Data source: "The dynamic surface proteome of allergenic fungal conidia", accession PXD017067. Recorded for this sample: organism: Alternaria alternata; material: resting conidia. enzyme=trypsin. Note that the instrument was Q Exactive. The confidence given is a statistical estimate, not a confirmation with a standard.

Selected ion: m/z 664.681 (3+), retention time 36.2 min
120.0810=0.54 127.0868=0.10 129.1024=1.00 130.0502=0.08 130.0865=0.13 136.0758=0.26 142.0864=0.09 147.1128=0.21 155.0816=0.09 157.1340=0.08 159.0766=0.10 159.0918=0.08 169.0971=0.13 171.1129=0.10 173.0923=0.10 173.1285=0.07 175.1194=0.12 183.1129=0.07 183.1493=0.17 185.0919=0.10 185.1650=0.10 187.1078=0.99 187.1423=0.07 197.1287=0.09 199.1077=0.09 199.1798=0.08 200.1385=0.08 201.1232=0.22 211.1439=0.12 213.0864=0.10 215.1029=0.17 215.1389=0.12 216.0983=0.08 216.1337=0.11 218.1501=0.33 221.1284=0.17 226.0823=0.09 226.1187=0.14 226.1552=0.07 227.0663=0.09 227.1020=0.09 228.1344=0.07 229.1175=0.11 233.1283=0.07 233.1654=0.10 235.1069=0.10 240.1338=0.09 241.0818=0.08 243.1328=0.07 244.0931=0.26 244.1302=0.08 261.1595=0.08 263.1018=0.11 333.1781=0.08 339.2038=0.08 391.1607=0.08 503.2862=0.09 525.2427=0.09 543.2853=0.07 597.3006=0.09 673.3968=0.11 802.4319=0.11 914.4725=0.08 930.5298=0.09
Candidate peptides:
1. DVQDFLTDKKEGLGLDAK, fairly confident
Modifications: none
Molecular formula: C87H142N22O31
Explained intensity: 48%
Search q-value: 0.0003
Protein: Eukaryotic translation initiation factor SUI1 (AA0117_g1896, A0A177E448)
Location: 91-108
Precursor neutral mass: 1991.021 Da
Residues whose order the peaks leave open: D1-V2, Q3-K9, G12-L13, G14-L15
Annotation:
120.0810,imm. F
129.1024,y1-H2O
130.0865,y1-NH3
147.1128,y1
187.1078,a2
200.1385,y2-H2O
201.1232,y2-NH3
215.1029,b2
218.1501,y2
228.1344,int GLG
333.1781,y3
391.1607,int QDF
503.2862,y5
673.3968,y7
802.4319,y8
914.4725,b17-H2O^2
930.5298,y9